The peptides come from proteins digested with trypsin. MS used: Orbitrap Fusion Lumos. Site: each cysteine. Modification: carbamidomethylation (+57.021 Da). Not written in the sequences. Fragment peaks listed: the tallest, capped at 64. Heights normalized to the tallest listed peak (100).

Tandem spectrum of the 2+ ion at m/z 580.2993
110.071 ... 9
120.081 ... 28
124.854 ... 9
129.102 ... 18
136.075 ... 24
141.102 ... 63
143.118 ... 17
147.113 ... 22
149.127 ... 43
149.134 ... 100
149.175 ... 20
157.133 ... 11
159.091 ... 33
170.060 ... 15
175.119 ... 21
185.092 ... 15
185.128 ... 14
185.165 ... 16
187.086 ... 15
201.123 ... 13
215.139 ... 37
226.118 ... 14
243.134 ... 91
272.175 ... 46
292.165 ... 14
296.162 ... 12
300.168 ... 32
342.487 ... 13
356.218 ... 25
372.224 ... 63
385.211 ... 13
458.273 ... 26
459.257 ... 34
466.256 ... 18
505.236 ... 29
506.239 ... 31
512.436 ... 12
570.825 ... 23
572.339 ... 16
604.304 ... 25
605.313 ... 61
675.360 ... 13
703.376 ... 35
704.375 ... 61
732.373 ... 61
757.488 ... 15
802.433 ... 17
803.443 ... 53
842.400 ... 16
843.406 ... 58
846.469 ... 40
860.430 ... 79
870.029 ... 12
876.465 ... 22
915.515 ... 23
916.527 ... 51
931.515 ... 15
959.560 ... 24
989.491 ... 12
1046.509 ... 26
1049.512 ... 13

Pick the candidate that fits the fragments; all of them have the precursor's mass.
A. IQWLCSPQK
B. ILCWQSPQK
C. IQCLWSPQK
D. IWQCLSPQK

Selected: D, IWQCLSPQK.

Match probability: 0.99
Peak annotations: y1-H2O 129.102, y1 147.113, imm(W) 159.091, a2 272.175, b2 300.168, y3 372.224, y4 459.257, y5 572.339, y6 732.373, y7-NH3 843.406, y7 860.430, y8 1046.509